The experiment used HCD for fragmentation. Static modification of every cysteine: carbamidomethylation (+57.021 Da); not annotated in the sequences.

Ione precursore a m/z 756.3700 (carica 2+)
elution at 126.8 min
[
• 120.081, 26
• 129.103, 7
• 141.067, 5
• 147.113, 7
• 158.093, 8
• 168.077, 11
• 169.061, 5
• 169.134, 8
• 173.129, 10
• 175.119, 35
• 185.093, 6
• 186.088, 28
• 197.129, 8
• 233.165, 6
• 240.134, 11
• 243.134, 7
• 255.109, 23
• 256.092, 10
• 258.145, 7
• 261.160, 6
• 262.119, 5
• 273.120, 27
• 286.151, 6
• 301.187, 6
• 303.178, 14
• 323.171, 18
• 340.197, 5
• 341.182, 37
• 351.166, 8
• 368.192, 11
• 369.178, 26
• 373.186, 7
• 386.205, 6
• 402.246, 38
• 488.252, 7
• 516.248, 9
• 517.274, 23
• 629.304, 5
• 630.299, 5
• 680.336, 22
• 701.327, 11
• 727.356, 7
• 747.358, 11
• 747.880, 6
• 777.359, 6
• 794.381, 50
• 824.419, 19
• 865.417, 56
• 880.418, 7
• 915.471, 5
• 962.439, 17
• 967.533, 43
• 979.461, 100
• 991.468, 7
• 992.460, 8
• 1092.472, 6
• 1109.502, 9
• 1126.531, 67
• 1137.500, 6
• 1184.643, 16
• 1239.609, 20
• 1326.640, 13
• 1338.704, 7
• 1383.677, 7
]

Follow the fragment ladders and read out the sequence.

The neutral mass of the precursor (m/z 756.3700, 2+) is 1510.725 Da.

Here is the y series, read from the C-terminus and starting from water plus a proton (19.018):
y1 175.119: +156.101 = R
y2 303.178: +128.059 = Q
y3 402.246: +99.068 = V
y4 517.274: +115.028 = D
y5 680.336: +163.062 = Y
y6 794.381: +114.045 = N
y7 865.417: +71.036 = A
y8 979.461: +114.044 = N
y9 1126.531: +147.070 = F
y10 1239.609: +113.078 = L/I
y11 1326.640: +87.031 = S
y12 1383.677: +57.037 = G
Last y ion to MH+: 128.06 = Q

b fragments, read from the N-terminus, starting with one proton (1.007):
b2 186.088: +185.081 = possibly A + N, or G + Q
b3 273.120: +87.032 = S
b4 386.205: +113.085 = L/I

For the matched peptide, QGSLFNANYDVQR, the calculated mass is 1510.716 Da. Caveat: nothing in these steps tells L from I.

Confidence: 0.99
Fragment assignments: 120.08 = imm F; 158.09 = a2; 168.08 = b2-H2O; 169.06 = b2-NH3; 175.12 = y1; 186.09 = b2; 233.17 = internal-LF-CO; 240.13 = internal-GSL-H2O; 255.11 = b3-H2O; 256.09 = b3-NH3; 258.15 = internal-GSL; 261.16 = internal-LF; 262.12 = internal-FN; 273.12 = b3; 286.15 = y2-NH3; 303.18 = y2; 368.19 = b4-H2O; 369.18 = b4-NH3; 386.21 = b4; 402.25 = y3; 516.25 = b5-NH3; 517.27 = y4; 629.30 = b6-H2O; 680.34 = y5; 701.33 = b7-NH3; 747.36 = p-H2O 2+; 777.36 = y6-NH3; 794.38 = y6; 865.42 = y7; 962.44 = y8-NH3; 979.46 = y8; 1092.47 = b10-H2O; 1109.50 = y9-NH3; 1126.53 = y9; 1239.61 = y10; 1326.64 = y11; 1383.68 = y12